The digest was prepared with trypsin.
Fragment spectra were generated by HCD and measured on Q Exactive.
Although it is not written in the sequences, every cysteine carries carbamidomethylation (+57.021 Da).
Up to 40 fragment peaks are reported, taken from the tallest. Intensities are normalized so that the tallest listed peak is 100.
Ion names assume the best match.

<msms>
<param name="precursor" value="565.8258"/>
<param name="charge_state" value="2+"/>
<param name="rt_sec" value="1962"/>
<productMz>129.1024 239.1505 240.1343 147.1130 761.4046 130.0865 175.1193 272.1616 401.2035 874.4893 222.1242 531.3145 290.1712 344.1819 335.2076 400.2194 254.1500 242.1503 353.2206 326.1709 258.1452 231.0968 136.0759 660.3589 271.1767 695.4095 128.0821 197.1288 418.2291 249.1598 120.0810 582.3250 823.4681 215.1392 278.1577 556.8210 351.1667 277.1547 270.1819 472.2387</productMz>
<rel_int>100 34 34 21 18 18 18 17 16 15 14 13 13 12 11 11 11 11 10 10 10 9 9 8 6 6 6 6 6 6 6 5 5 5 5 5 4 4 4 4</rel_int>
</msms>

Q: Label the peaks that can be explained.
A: 147.1130 -> y1 +K, 290.1712 -> y2 +E(+14.02), 418.2291 -> y3 +Q, 531.3145 -> y4 +L, 660.3589 -> y5 +E, 761.4046 -> y6 +T, 874.4893 -> y7 +L, 129.1024 -> y1-H2O, 130.0865 -> y1-NH3, 272.1616 -> y2-H2O, 400.2194 -> y3-H2O, 401.2035 -> y3-NH3, 239.1505 -> b2-H2O, 240.1343 -> b2-NH3, 353.2206 -> b3-NH3, 582.3250 -> b5-H2O, 695.4095 -> b6-H2O, 823.4681 -> b7-H2O, 556.8210 -> prec-H2O++, 197.1288 -> internal LT-H2O, 215.1392 -> internal LT, 231.0968 -> internal TE, 242.1503 -> internal LQ, 326.1709 -> internal LTE-H2O, 344.1819 -> internal LTE, 472.2387 -> internal TELQ

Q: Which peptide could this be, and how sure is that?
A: QKLTELQE(+14.02)K (confidence 0.90)

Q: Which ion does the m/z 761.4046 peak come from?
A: Identity of m/z 761.4046: y6 - the last 6 residues (TELQEK), charge 1+.

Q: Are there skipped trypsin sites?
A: 1 skipped, after K2.